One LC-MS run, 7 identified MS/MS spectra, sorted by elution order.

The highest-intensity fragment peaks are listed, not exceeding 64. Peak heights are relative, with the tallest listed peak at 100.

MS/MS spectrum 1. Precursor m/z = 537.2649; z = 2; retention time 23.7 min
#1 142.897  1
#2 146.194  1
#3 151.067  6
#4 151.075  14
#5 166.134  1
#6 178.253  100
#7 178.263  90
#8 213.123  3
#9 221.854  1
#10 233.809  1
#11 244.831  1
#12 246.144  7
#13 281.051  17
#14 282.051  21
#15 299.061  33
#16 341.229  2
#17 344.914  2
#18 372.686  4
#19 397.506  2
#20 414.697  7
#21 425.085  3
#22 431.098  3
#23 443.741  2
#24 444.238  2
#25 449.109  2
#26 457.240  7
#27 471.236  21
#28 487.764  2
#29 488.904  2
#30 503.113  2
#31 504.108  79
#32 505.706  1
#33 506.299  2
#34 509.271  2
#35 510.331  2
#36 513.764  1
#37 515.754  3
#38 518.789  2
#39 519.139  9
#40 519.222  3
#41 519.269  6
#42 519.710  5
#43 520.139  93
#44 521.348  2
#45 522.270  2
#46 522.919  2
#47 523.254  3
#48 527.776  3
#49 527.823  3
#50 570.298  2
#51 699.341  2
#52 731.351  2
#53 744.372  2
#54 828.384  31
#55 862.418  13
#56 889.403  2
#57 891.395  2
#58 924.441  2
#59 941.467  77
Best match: AIRNDEELN
Conf.: 90%
Mods: none
Share of listed intensity explained: 21%
Fragment ions: 246.144 = y2; 341.229 = b3; 414.697 = b7(2+); 471.236 = b8(2+); 570.298 = b5; 699.341 = b6; 828.384 = b7; 889.403 = y7; 924.441 = b8-NH3; 941.467 = b8

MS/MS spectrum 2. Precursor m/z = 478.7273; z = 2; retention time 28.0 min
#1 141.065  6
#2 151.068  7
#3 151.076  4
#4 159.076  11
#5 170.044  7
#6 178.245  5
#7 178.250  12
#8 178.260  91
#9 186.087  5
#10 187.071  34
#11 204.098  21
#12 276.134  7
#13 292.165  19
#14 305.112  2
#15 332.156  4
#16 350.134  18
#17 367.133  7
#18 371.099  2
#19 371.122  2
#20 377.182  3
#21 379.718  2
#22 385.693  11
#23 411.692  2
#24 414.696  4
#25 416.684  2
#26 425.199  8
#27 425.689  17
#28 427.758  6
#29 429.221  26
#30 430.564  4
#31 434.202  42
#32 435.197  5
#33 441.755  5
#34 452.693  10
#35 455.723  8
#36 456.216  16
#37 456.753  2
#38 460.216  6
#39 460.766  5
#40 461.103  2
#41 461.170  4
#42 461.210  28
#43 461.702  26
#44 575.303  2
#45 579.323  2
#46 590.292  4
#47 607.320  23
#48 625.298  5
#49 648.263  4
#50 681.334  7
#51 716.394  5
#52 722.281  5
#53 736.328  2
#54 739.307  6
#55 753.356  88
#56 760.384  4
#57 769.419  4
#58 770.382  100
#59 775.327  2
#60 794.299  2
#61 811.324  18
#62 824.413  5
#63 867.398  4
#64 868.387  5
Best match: GEYKFQNA
Conf.: 99%
Mods: none
Share of listed intensity explained: 54%
Species: Homo sapiens
Fragment ions: 159.076 = a2; 186.087 = y2-H2O; 187.071 = b2; 204.098 = y2; 276.134 = FQ internal; 292.165 = YK internal; 332.156 = y3; 350.134 = b3; 377.182 = b6(2+); 385.693 = y6(2+); 425.199 = b7-H2O(2+); 425.689 = b7-NH3(2+); 434.202 = b7(2+); 460.216 = b4-H2O; 590.292 = y5-NH3; 607.320 = y5; 625.298 = b5; 736.328 = b6-NH3; 753.356 = b6; 770.382 = y6; 867.398 = b7

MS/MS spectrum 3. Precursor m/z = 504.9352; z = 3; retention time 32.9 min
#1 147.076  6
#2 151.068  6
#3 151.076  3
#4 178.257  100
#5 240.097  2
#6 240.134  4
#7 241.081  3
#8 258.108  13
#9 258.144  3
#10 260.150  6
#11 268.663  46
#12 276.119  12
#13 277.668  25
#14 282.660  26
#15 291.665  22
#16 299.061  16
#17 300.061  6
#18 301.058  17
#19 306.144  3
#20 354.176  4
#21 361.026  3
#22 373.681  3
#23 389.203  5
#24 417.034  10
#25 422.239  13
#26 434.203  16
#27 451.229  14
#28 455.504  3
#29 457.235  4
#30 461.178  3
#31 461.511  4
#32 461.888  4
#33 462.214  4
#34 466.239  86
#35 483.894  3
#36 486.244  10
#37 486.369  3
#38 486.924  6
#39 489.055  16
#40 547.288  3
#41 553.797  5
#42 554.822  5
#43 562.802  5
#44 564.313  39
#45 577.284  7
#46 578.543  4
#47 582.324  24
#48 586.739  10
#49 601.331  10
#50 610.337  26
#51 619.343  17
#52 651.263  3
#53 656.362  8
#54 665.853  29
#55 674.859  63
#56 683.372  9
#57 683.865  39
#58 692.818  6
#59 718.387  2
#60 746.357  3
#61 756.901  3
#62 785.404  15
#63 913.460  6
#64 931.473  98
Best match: EKNPLPSKETIEQ
Conf.: 90%
Mods: none
Share of listed intensity explained: 57%
Species: Homo sapiens
Fragment ions: 147.076 = y1; 240.134 = b2-H2O; 258.108 = y2-H2O; 258.144 = b2; 276.119 = y2; 282.660 = b5-H2O(2+); 291.665 = b5(2+); 354.176 = b3-H2O; 389.203 = y3; 422.239 = NPLP internal; 451.229 = b4-H2O; 457.235 = y8-H2O(2+); 466.239 = y8(2+); 553.797 = b10-H2O(2+); 562.802 = b10(2+); 564.313 = b5-H2O; 582.324 = b5; 610.337 = b11-H2O(2+); 619.343 = b11(2+); 656.362 = PSKETI internal; 674.859 = b12-H2O(2+); 683.372 = y12-H2O(2+); 683.865 = b12(2+); 756.901 = parent(2+); 913.460 = y8-H2O; 931.473 = y8

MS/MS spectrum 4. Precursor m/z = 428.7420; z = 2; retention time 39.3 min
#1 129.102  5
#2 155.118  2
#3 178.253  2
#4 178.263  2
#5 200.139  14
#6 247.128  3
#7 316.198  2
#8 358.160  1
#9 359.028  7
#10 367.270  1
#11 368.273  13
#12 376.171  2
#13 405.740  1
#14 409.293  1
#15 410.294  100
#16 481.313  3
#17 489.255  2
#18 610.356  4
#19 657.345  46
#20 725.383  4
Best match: AKPALEDL
Conf.: 99%
Mods: none
Share of listed intensity explained: 36%
Species: Homo sapiens
Fragment ions: 200.139 = b2; 247.128 = y2; 358.160 = y3-H2O; 376.171 = y3; 481.313 = b5; 489.255 = y4; 610.356 = b6; 657.345 = y6; 725.383 = b7

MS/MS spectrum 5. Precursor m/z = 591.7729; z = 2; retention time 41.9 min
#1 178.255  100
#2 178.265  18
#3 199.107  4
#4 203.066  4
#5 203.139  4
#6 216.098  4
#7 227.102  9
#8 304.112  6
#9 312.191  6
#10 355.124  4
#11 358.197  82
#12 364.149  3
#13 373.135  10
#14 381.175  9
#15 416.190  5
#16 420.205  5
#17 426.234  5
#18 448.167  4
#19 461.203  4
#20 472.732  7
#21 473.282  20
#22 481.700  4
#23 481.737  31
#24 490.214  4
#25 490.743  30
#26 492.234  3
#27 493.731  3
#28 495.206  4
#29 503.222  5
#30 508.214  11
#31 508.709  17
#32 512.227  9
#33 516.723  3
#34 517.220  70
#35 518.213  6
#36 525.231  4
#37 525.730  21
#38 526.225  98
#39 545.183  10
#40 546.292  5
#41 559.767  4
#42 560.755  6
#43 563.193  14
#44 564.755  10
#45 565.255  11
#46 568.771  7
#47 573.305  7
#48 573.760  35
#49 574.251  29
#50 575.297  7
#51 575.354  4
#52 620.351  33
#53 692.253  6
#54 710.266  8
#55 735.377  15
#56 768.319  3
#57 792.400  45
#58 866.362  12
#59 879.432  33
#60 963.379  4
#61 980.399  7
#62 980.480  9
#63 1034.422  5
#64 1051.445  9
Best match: SDTSGDFRNAL
Conf.: 99%
Mods: none
Share of listed intensity explained: 50%
Species: Homo sapiens
Fragment ions: 203.066 = b2; 203.139 = y2; 304.112 = b3; 373.135 = b4-H2O; 448.167 = b5; 473.282 = y4; 481.700 = b9-H2O(2+); 481.737 = y9-H2O(2+); 490.743 = y9(2+); 517.220 = b10-H2O(2+); 526.225 = b10(2+); 545.183 = b6-H2O; 563.193 = b6; 620.351 = y5; 692.253 = b7-H2O; 710.266 = b7; 735.377 = y6; 792.400 = y7; 866.362 = b8; 879.432 = y8; 963.379 = b9-NH3; 980.399 = b9; 980.480 = y9; 1034.422 = b10-NH3; 1051.445 = b10

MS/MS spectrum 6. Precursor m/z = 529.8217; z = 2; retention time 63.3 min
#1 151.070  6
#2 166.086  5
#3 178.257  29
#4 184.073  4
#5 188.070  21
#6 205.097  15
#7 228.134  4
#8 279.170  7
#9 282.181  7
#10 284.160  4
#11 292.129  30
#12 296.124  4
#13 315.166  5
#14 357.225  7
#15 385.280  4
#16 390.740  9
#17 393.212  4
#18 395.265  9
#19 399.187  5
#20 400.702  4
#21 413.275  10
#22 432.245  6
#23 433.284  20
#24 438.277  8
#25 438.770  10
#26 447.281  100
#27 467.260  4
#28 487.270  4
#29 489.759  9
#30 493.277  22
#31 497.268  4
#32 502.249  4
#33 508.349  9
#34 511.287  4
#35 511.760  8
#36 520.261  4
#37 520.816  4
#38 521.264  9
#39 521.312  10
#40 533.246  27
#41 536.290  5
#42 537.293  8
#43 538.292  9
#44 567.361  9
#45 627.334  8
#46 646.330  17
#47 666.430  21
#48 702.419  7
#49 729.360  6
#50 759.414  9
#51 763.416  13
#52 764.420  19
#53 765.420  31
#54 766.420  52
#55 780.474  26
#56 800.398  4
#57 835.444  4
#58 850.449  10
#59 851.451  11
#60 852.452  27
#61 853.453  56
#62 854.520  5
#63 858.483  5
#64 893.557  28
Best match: ISRPIVNLF
Conf.: 99%
Mods: none
Share of listed intensity explained: 30%
Species: Homo sapiens
Fragment ions: 166.086 = y1; 279.170 = y2; 357.225 = b3; 390.740 = b7(2+); 393.212 = y3; 438.277 = b8-H2O(2+); 438.770 = b8-NH3(2+); 447.281 = b8(2+); 520.816 = parent-H2O(2+); 521.312 = parent-NH3(2+); 567.361 = b5; 666.430 = b6; 702.419 = y6; 780.474 = b7; 893.557 = b8

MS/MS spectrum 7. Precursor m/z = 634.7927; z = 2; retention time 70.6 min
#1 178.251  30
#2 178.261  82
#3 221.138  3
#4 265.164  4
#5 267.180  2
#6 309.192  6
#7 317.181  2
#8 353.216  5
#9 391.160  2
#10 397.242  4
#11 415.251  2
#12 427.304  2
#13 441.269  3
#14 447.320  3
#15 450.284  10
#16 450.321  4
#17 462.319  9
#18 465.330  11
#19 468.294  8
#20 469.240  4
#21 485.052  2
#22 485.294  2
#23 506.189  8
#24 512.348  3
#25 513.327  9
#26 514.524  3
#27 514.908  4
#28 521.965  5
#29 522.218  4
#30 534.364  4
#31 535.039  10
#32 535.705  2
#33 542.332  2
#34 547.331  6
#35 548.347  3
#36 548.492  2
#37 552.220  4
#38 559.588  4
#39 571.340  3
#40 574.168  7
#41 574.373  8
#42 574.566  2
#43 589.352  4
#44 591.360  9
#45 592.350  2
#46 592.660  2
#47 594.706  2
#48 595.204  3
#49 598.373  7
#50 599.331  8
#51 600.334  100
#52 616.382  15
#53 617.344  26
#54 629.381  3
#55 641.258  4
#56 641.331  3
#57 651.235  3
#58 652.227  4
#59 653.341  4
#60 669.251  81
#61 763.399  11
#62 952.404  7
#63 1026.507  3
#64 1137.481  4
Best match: NEFDYPSVGQL
Conf.: 99%
Mods: none
Share of listed intensity explained: 38%
Species: Homo sapiens
Fragment ions: 317.181 = y3; 391.160 = b3; 469.240 = PSVGQ internal; 506.189 = b4; 600.334 = y6; 641.258 = a5; 651.235 = b5-H2O; 652.227 = b5-NH3; 669.251 = b5; 763.399 = y7; 952.404 = b8; 1137.481 = b10

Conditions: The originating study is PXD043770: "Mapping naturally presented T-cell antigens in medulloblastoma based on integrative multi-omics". Origin (species): Homo sapiens. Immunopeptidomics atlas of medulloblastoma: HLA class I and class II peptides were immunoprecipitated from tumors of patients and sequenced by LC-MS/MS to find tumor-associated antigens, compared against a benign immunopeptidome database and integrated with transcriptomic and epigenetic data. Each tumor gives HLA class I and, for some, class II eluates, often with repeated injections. Sample details: material: brain tumor tissue; clinical group: medulloblastoma; extract: HLA class I immunoprecipitation (W6/32). The peptides were analyzed without enzymatic digestion. Fragmentation: CID; instrument: Orbitrap Fusion Lumos.